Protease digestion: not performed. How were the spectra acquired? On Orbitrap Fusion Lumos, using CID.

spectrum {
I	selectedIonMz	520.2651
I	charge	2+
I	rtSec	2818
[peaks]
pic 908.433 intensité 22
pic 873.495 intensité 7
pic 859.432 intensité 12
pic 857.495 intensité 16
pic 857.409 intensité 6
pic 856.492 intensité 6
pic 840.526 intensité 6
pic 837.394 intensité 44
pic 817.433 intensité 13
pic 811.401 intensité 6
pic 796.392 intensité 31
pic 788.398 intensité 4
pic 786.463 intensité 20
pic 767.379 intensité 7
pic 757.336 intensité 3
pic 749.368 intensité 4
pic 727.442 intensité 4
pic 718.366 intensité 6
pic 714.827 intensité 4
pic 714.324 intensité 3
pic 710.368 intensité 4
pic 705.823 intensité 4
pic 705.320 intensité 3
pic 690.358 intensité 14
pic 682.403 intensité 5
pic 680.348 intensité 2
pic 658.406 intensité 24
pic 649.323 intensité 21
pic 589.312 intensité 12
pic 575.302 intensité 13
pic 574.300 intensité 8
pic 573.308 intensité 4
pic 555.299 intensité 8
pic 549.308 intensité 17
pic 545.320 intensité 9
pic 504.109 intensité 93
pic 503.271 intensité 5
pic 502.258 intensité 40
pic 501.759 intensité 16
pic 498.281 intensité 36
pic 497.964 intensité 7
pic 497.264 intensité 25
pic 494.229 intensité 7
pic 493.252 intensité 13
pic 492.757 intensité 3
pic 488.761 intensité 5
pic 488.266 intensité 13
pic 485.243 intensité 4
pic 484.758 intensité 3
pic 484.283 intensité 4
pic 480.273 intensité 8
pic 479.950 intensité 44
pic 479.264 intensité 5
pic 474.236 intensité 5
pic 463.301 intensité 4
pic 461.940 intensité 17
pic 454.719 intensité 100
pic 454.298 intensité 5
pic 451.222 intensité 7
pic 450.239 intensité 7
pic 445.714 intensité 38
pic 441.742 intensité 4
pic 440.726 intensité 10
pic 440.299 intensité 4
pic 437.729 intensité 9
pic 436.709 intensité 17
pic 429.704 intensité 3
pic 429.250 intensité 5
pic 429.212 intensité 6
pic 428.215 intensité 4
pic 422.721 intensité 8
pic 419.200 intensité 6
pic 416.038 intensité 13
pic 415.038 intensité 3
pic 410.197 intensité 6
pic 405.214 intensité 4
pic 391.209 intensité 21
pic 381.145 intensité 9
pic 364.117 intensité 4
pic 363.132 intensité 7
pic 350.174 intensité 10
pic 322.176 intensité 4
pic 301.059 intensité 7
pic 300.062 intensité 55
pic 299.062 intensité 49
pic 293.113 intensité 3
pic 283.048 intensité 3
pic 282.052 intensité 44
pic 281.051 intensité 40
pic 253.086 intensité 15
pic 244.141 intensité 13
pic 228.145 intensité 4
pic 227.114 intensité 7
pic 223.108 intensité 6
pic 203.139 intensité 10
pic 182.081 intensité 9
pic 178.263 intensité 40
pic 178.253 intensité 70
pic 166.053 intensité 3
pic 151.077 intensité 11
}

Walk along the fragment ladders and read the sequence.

The uncharged mass of the precursor at m/z 520.2651 (2+) is 1038.516 Da.

Beginning at water plus a proton (19.018), read the y ions from the C-terminus:
y2 203.139: +184.121 = perhaps A + L/I (order unknown)
y3 350.174: +147.035 = M(+15.99)
y4 451.222: +101.048 = T
y6 649.323: +198.101 = perhaps P + T (order unknown)
y7 796.392: +147.069 = F
From the last y ion to the whole peptide (MH+): 243.13 = perhaps D + K, or R + S (order unknown)

We read the b series from the N-terminus, starting from a proton (1.007):
b2 244.141: +243.134 = perhaps D + K, or R + S (order unknown)
b3 391.209: +147.068 = F
b4 488.266: +97.057 = P
b5 589.312: +101.046 = T
b6 690.358: +101.046 = T
b7 837.394: +147.036 = M(+15.99)
b8 908.433: +71.039 = A
End of the b ladder to MH+ - H2O: 113.08 = L/I

From these steps alone: <243.134>FPTTM[+15.9949]AL. Read L as L or I.

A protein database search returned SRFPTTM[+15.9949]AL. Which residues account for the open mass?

- SR: calculated 243.133, observed 243.134
Calculated mass 1038.517 Da; observed 1038.516 Da.

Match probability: 0.99
Identified fragments: 454.719: b8++, 837.394: b7, 445.714: b8-H2O++, 796.392: y7, 908.433: b8, 649.323: y6, 391.209: b3, 690.358: b6, 244.141: b2, 488.266: b4, 589.312: b5, 203.139: y2, 350.174: y3, 227.114: b2-NH3, 451.222: y4, 410.197: b7-H2O++, 419.200: b7++